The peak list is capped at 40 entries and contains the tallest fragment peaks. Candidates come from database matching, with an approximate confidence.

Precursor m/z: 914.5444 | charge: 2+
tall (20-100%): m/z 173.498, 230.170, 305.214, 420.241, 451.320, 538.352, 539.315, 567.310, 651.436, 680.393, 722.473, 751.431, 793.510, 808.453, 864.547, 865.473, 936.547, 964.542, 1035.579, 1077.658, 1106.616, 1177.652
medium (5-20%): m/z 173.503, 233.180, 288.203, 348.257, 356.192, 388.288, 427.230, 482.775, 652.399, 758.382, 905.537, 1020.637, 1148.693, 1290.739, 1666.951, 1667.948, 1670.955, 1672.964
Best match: (tmtpro)-DFLAGGVAAAISK(tmtpro) (confidence 0.99)
Modified residues: a TMTpro tag on the N-terminus and a TMTpro tag on K13
Molecular formula: C71[13C]14H140N16[15N]4O23
Monoisotopic mass: 1827.0751 Da
Precursor mass error: -0.5 ppm
Bonds covered: 12 of 12
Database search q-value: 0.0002
Observed mass: 1827.074 Da
Fragment assignments: {"y(1)": 451.320, "y(2)": 538.352, "y(3)": 651.436, "y(4)": 722.473, "y(5)": 793.510, "y(6)": 864.547, "y(8)": 1020.637, "y(9)": 1077.658, "y(10)": 1148.693, "b(1)": 420.241, "b(2)": 567.310, "b(3)": 680.393, "b(4)": 751.431, "b(5)": 808.453, "b(6)": 865.473, "b(7)": 964.542, "b(8)": 1035.579, "b(9)": 1106.616, "b(10)": 1177.652, "b(11)": 1290.739, "a(2)": 539.315, "a(3)": 652.399, "a(7)": 936.547, "precursor-18(2+)": 905.537, "tag ion": 305.214}

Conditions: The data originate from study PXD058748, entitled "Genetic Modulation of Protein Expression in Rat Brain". Origin (species): Rattus norvegicus. Sample details: material: whole brain. enzyme=trypsin. The instrument in this experiment was Orbitrap Fusion; ions were fragmented by HCD.